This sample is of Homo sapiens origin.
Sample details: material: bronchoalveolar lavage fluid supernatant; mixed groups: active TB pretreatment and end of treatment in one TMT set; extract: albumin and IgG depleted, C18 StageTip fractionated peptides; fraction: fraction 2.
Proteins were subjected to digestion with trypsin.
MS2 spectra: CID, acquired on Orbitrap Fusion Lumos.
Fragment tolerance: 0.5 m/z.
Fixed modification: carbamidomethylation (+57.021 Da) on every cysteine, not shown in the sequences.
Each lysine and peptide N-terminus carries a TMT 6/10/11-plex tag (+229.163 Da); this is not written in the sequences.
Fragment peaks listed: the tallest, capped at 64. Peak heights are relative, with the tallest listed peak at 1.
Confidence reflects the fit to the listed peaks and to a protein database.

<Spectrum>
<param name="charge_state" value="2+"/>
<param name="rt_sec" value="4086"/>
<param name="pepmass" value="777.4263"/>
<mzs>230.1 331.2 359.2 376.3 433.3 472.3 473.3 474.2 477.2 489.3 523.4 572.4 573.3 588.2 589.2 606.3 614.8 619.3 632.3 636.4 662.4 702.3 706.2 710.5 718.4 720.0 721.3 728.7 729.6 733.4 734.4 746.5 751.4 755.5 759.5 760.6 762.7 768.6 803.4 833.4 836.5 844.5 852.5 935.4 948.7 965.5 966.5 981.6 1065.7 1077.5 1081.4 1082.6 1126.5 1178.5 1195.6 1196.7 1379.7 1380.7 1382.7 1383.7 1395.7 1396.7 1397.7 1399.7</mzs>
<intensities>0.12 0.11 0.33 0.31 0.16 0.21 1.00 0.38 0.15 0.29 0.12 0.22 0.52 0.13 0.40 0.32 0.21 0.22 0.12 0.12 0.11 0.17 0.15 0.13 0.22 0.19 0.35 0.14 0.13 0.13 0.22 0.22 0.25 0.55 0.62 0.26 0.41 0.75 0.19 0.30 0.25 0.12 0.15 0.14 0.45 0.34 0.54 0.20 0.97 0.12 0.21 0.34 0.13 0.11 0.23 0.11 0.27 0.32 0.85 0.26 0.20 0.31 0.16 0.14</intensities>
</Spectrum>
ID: EIFVDDETK
Estimated confidence: 0.99
PTMs: only the fixed ones | Precursor error: -0.6 ppm | Matched intensity: 26% | Bond coverage: 8 of 8 | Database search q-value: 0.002 | Protein match: Spliceosome RNA helicase DDX39B (DDX39B, Q13838) | Species: Homo sapiens | Precursor neutral mass: 1552.838 Da | Order taken from the database: none
Marked peaks:
m/z 768.6: p-H2O++
m/z 721.3: y4
m/z 1082.6: y7
m/z 359.2: b1
m/z 606.3: y3
m/z 376.3: y1
m/z 833.4: b5
m/z 836.5: y5
m/z 1195.6: y8
m/z 619.3: b3
m/z 718.4: b4
m/z 472.3: b2
m/z 477.2: y2
m/z 935.4: y6
m/z 1077.5: b7
m/z 331.2: a1
m/z 1178.5: b8
m/z 1196.7: y8 isotope